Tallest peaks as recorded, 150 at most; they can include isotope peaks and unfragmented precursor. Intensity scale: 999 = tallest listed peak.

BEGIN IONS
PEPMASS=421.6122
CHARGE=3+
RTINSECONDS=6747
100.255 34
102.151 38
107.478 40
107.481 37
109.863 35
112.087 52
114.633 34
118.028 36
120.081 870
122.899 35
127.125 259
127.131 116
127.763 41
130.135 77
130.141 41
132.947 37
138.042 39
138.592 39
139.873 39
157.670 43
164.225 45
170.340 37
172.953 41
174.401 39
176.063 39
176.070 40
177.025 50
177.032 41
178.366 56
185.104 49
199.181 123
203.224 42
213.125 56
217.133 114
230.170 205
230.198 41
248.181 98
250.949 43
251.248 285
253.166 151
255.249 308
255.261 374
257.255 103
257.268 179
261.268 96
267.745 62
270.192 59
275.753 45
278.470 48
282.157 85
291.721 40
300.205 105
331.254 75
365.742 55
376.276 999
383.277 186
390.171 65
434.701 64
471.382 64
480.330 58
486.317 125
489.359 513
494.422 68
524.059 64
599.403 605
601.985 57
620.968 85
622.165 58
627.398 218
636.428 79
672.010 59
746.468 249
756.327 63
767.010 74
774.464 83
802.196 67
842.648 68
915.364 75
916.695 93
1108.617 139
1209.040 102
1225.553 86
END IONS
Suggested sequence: LIRPFFLK(tmt)
Conf.: good
Modified residues: a TMT 6/10/11-plex tag on K8 | Molecular formula: C61[13C]4H104N13[15N]O11 | Intensity explained: 49% | Cleavages seen: 5 of 7 | Observed mass: 1261.815 Da | Residues whose order the peaks leave open: L1-R3
Peak annotations:
* 112.087 = imm R-NH3
* 120.081 = imm F
* 127.125 = reporter ion
* 127.131 = reporter ion
* 130.135 = reporter ion
* 130.141 = reporter ion
* 199.181 = a2
* 230.170 = whole tag
* 376.276 = y1
* 383.277 = b3
* 480.330 = b4
* 489.359 = y2
* 599.403 = a5
* 627.398 = b5
* 636.428 = y3
* 746.468 = a6
* 774.464 = b6

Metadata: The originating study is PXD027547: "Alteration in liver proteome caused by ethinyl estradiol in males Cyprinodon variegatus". The sample is from Cyprinodon variegatus. Conditions of this sample: run type: fraction series; material: liver; sex: male; TMT mix: 5 ethinyl estradiol 100 ng/L pools and 5 solvent control (DMSO) pools; time: 7 days exposure. Peptides were produced with trypsin as the protease. Data acquired on LTQ Orbitrap Elite.